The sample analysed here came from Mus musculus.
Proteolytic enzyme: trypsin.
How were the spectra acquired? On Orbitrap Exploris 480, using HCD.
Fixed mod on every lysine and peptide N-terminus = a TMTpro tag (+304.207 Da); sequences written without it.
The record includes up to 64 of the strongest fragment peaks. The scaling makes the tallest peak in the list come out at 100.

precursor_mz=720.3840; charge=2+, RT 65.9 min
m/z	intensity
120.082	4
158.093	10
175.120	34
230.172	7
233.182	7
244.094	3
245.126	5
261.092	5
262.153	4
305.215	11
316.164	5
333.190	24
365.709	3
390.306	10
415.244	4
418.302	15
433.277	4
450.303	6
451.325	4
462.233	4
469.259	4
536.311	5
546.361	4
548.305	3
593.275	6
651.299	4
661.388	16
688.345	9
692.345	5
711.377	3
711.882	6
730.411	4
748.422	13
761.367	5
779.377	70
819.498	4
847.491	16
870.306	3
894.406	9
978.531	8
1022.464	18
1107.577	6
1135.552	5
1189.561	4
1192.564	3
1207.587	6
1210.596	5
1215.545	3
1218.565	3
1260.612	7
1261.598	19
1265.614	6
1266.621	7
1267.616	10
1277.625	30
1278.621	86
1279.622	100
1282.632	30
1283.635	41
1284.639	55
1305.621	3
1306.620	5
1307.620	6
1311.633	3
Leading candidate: LQDSVMEASR (confident, 99%)
Chemical formula: C53[13C]7H103N15[15N]2O21S | Precursor mass error: +8.6 ppm | Source protein: Double-strand-break repair protein rad21 homolog (Rad21, Q61550)
Identified fragments: 175.120: y1+ +R, 262.153: y2+ +S, 333.190: y3+ +A, 462.233: y4+ +E, 593.275: y5+ +M, 692.345: y6+ +V, 779.377: y7+ +S, 894.406: y8+ +D, 1022.464: y9+ +Q, 418.302: b1+ +L, 546.361: b2+ +Q, 661.388: b3+ +D, 748.422: b4+ +S, 847.491: b5+ +V, 978.531: b6+ +M, 1107.577: b7+ +E, 158.093: y1-NH3+, 245.126: y2-NH3+, 316.164: y3-NH3+, 761.367: y7-H2O+, 730.411: b4-H2O+, 390.306: a1+, 819.498: a5+, 711.377: precursor-H2O++, 305.215: intact tag